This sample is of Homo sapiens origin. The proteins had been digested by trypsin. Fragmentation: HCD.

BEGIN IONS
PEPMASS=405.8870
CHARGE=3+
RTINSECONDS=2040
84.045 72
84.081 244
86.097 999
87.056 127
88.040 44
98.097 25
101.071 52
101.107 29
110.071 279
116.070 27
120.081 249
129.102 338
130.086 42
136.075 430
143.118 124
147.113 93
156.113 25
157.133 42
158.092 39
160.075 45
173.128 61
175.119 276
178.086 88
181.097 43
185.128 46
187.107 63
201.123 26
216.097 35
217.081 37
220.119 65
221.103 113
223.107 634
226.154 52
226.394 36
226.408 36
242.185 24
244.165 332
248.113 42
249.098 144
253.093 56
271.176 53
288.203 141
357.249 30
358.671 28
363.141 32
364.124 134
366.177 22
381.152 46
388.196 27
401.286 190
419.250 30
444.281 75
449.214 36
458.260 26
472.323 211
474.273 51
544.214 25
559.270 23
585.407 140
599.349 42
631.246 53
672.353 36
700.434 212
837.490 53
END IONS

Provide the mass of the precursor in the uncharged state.
1214.639 Da, i.e. (m/z − 1.00728) × 3.

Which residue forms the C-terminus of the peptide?
R, that is, arginine.

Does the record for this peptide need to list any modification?
No, none.

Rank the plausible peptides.
- SYQHDLALLR (99%)

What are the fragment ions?
84.045 is Imm-Q-NH3, 86.097 is Imm-L/I, 88.040 is Imm-D, 101.071 is Imm-Q, 110.071 is Imm-H, 136.075 is Imm-Y, 157.133 is int LA-CO, 158.092 is y1-NH3, 175.119 is y1, 185.128 is int LA, 223.107 is a2, 253.093 is int HD, 271.176 is y2-NH3, 288.203 is y2, 366.177 is int HDL, 381.152 is int QHD, 401.286 is y3, 419.250 is y7^2, 472.323 is y4, 474.273 is y8-H2O^2, 544.214 is int YQHD, 585.407 is y5, 631.246 is b5, 700.434 is y6, 837.490 is y7

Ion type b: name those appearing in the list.
b5.